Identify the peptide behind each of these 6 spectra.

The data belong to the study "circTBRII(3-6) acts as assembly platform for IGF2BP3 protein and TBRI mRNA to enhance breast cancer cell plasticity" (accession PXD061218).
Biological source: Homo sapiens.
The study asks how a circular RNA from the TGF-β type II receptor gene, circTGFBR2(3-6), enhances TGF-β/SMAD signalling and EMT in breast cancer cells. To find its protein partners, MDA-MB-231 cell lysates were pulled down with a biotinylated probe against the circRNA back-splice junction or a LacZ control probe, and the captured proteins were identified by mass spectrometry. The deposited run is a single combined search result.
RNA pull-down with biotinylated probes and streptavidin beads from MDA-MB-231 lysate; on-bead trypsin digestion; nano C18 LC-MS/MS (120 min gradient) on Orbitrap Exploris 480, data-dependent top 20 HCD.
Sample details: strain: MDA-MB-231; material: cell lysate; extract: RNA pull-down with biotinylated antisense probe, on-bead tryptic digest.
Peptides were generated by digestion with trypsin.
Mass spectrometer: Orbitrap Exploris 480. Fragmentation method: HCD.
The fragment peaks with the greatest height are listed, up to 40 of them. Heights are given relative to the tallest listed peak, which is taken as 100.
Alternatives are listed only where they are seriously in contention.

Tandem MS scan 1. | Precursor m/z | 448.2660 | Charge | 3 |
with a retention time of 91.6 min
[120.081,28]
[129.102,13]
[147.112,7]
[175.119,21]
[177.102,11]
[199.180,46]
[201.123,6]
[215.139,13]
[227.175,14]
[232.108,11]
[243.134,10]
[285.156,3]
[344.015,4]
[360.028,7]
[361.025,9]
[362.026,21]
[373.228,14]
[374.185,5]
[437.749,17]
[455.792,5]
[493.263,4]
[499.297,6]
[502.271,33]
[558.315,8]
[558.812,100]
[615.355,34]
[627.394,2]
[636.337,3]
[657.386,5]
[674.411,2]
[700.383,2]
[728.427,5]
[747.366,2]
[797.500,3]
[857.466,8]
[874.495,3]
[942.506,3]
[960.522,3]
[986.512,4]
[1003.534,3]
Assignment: LLLEEAVMLRR
Estimated probability: 0.99
Elemental formula: C59H107N17O16S
Monoisotopic mass: 1341.7802 Da
Precursor mass error: -3.0 ppm
Stretches of unproven order: V7-R10
Fragment matches: y1 at 175.12; a2 at 199.18; int. LE-CO at 215.14; b2 at 227.18; int. LE at 243.13; y6 2+ at 373.23; y7 2+ at 437.75; y8-H2O 2+ at 493.26; y8 2+ at 502.27; y4-NH3 at 558.32; y9 2+ at 558.81; y10 2+ at 615.36; y5-NH3 at 657.39; y5 at 674.41; y6-NH3 at 728.43; y7-NH3 at 857.47; y7 at 874.50; y8-NH3 at 986.51; y8 at 1003.53

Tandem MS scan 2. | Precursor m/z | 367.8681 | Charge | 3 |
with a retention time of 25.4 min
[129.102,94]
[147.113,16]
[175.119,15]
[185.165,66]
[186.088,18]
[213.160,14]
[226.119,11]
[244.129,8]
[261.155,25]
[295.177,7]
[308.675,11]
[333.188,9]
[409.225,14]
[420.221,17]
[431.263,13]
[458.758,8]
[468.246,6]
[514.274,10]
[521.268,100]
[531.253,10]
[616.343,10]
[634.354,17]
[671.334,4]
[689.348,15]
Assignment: GQVKEEGINK
Estimated probability: 0.99
Elemental formula: C46H80N14O17
Monoisotopic mass: 1100.5826 Da
Precursor mass error: -0.1 ppm
Stretches of unproven order: G1-Q2, G7-I8
Fragment matches: y1-H2O at 129.10; y1 at 147.11; b2 at 186.09; y2-NH3 at 244.13; y2 at 261.16; y7 2+ at 409.23; y4 at 431.26; y8 2+ at 458.76; y9-NH3 2+ at 514.27; b6 at 671.33; y6 at 689.35

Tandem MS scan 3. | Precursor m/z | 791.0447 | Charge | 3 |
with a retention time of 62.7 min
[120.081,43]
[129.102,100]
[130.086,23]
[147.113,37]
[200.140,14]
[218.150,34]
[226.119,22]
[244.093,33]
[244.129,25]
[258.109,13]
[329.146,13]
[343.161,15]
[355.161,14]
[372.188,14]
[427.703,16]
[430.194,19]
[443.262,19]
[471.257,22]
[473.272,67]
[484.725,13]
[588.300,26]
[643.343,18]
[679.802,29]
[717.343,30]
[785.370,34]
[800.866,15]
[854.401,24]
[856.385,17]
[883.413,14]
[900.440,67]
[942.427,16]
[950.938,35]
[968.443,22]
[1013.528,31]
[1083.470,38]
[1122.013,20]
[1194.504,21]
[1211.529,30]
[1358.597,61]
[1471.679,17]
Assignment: KDQVTAQEIFQDNHEDGPTAK
Estimated probability: 0.99
Elemental formula: C100H155N29O38
Monoisotopic mass: 2370.1088 Da
Precursor mass error: +1.5 ppm
Stretches of unproven order: T5-A6, G17-T19
Fragment matches: F immonium at 120.08; y1-H2O at 129.10; y1-NH3 at 130.09; y1 at 147.11; y2-H2O at 200.14; y2 at 218.15; b2-H2O at 226.12; int. DQ at 244.09; b2 at 244.13; int. QE at 258.11; int. AQE at 329.15; int. DQV at 343.16; b3-NH3 at 355.16; b3 at 372.19; y8 2+ at 427.70; int. TAQE at 430.19; a4 at 443.26; b4 at 471.26; y5 at 473.27; y9 2+ at 484.73; y6 at 588.30; b6 at 643.34; y12 2+ at 679.80; y7 at 717.34; prec-NH3 3+ at 785.37; y14 2+ at 800.87; y8 at 854.40; y15-NH3 2+ at 856.39; b8-NH3 at 883.41; b8 at 900.44; y17-NH3 2+ at 942.43; y17 2+ at 950.94; y9 at 968.44; b9 at 1013.53; y10 at 1083.47; y20 2+ at 1122.01; y11-NH3 at 1194.50; y11 at 1211.53; y12 at 1358.60; y13 at 1471.68

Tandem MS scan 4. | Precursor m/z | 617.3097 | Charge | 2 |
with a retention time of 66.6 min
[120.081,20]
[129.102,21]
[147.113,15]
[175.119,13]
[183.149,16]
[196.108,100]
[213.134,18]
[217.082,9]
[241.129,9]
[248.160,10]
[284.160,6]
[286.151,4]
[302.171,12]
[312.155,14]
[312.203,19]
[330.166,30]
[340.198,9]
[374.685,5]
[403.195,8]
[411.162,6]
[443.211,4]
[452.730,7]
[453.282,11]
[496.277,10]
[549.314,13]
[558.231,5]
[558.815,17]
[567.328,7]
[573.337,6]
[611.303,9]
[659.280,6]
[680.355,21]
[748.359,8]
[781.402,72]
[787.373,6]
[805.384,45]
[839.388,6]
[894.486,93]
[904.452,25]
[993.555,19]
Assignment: SEIRNDRMGR
Estimated probability: 0.90
Elemental formula: C47H84N20O17S
Monoisotopic mass: 1232.6044 Da
Precursor mass error: +0.4 ppm
Stretches of unproven order: S1-E2, N5-G9
Fragment matches: y1 at 175.12; b2 at 217.08; a3 at 302.17; b3-H2O at 312.16; b3 at 330.17; y7 2+ at 452.73; y6 at 748.36; y7 at 904.45

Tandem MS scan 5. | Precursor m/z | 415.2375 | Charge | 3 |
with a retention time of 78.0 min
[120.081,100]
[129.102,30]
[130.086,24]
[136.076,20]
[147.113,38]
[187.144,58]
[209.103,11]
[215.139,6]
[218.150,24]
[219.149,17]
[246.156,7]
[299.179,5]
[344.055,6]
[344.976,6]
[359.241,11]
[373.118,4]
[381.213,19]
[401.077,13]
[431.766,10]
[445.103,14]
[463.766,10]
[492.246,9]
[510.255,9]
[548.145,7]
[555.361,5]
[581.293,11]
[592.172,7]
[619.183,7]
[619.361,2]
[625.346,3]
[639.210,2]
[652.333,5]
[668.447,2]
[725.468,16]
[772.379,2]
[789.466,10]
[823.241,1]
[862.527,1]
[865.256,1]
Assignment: FVAHGLM[Oxidation]ILAR
Estimated probability: 0.99
Elemental formula: C57H94N16O13S
Monoisotopic mass: 1242.6907 Da
Precursor mass error: -0.0 ppm
Stretches of unproven order: F1-A3, G5-L6, A10-R11
Fragment matches: F immonium at 120.08; a2 at 219.15; y2 at 246.16; y3 at 359.24; y8-CH4SO 2+ at 431.77; y8 2+ at 463.77; y5-CH4SO at 555.36; y5 at 619.36; b6 at 625.35; y6-CH4SO at 668.45; y7-CH4SO at 725.47; b7 at 772.38; y7 at 789.47; y8-CH4SO at 862.53

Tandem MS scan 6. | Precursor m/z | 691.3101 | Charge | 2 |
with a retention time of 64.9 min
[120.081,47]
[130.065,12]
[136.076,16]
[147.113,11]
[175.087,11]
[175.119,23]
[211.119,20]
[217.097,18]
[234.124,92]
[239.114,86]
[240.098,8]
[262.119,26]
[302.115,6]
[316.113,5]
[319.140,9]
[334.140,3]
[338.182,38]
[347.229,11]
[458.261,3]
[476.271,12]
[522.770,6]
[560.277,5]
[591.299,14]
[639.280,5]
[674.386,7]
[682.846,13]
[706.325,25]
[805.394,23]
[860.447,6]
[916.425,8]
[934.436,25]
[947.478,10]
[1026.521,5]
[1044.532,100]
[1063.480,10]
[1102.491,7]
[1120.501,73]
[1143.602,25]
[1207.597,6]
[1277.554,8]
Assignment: NFGEEVDDESLK
Estimated probability: 0.99
Elemental formula: C58H88N14O25
Monoisotopic mass: 1380.6045 Da
Precursor mass error: +0.8 ppm
Stretches of unproven order: N1-F2, S10-L11
Fragment matches: F immonium at 120.08; y1 at 147.11; a2 at 234.12; b2 at 262.12; b3-NH3 at 302.12; int. GEE at 316.11; b3 at 319.14; int. FGE at 334.14; y3 at 347.23; y4-H2O at 458.26; y4 at 476.27; y5 at 591.30; y6 at 706.33; y7 at 805.39; y8-H2O at 916.43; y8 at 934.44; y9 at 1063.48; y10-H2O at 1102.49; y10 at 1120.50